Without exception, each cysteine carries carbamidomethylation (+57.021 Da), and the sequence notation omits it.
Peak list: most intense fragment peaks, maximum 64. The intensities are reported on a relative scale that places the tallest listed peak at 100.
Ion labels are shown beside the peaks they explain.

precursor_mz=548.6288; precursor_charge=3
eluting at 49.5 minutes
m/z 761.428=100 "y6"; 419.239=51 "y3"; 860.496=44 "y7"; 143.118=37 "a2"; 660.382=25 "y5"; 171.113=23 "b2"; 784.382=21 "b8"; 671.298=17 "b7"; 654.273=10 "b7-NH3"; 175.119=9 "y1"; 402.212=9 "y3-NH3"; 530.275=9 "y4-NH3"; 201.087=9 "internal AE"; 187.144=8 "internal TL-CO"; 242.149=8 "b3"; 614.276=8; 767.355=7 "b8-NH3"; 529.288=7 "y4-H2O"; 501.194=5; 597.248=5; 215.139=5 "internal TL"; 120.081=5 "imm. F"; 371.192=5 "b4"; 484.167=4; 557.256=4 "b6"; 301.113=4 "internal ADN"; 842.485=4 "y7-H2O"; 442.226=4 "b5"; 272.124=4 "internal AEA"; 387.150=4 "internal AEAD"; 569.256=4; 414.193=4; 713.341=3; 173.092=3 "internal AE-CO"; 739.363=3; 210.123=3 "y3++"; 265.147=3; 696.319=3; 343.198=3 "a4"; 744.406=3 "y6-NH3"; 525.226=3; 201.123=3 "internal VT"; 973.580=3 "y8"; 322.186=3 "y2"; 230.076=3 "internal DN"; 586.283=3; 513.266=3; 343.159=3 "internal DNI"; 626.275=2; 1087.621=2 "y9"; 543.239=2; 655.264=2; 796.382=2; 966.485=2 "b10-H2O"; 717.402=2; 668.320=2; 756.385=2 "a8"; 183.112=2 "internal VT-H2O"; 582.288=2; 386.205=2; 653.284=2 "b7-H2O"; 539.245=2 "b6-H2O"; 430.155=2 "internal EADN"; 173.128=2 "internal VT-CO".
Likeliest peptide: AVAEADNIVTLQPFR [very strong]
Modifications: none; Formula: C73H118N20O23; Matched intensity: 87%; Protein: Thioredoxin domain-containing protein 3 (NME8, Q8N427); Observed mass: 1642.865 Da; Residues the ladder does not order: A1-V2, L11-Q12

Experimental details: Organism of origin: Homo sapiens. Peptides were fragmented with HCD.